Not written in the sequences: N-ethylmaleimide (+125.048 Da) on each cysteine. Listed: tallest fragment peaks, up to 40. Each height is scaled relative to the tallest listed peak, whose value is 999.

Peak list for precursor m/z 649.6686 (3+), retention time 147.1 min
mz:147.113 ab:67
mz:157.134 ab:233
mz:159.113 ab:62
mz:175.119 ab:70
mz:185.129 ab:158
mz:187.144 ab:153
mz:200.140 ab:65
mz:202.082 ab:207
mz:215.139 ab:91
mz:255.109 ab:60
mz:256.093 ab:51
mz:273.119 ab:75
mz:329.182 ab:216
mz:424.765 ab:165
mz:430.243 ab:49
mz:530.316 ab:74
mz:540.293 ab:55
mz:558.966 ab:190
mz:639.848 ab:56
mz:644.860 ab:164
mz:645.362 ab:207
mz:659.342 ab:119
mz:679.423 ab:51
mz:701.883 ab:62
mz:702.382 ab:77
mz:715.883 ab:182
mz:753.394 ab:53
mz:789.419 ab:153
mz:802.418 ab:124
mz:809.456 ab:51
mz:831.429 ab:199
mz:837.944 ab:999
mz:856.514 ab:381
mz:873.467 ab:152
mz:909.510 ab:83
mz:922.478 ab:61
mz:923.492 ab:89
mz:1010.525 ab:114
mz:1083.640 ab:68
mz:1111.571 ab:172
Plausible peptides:
- NSAPFLTSEELLDAQRR: 0.90
Molecular formula: C83H135N25O29
Theoretical neutral mass: 1945.9858 Da
Precursor mass error: -0.9 ppm
Share of listed intensity explained: 46%
Backbone bonds with an ion: 7 of 16
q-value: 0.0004
Residues the ladder does not order: N1-S2, T7-D13, A14-R16
Marked peaks: 175.119: y1, 530.316: y4, 659.342: y11^2+, 715.883: y12^2+, 789.419: y13^2+, 837.944: y14^2+, 558.966: y14^3+, 873.467: y15^2+, 202.082: b2, 273.119: b3, 255.109: b3-H2O, 256.093: b3-NH3, 187.144: int LT-CO, 215.139: int LT

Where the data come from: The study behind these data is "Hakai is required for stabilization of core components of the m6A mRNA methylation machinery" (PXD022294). The sample under study is from Drosophila melanogaster. The sample: strain: S2R+; material: cells; genotype: control knockdown (lacZ dsRNA). Proteins were subjected to digestion with trypsin. Instrument used: Q Exactive Plus. Fragmentation used: HCD.